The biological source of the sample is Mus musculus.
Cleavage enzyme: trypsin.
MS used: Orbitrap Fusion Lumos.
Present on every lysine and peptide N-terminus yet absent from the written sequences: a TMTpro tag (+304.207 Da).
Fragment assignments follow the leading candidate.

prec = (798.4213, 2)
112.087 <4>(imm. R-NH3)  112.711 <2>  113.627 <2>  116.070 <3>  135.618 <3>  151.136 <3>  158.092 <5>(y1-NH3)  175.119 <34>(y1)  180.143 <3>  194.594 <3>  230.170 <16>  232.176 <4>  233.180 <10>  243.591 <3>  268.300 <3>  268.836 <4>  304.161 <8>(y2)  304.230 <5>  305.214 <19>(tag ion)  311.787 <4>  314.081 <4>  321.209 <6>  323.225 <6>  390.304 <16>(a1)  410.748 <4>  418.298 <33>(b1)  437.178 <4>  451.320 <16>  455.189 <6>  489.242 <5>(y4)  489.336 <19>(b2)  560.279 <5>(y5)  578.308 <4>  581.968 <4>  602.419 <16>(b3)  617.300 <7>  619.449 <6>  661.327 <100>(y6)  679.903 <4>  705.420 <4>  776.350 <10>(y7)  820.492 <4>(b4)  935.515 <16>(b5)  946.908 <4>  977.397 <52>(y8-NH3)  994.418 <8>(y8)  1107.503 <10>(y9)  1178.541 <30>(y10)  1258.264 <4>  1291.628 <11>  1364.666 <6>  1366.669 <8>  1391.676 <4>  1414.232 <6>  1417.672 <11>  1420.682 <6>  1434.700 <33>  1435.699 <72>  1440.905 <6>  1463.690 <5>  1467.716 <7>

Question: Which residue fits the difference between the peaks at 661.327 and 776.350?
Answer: A difference of 115.023 is observed; it matches aspartate (D), residue mass 115.027.

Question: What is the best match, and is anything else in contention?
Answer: LAIW[Dioxidation]DTAGQER
Certainty: probable, 90%

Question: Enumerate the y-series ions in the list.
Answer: y1, y2, y4, y5, y6, y7, y8, y9 and y10.

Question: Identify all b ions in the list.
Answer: b1, b2, b3, b4 and b5.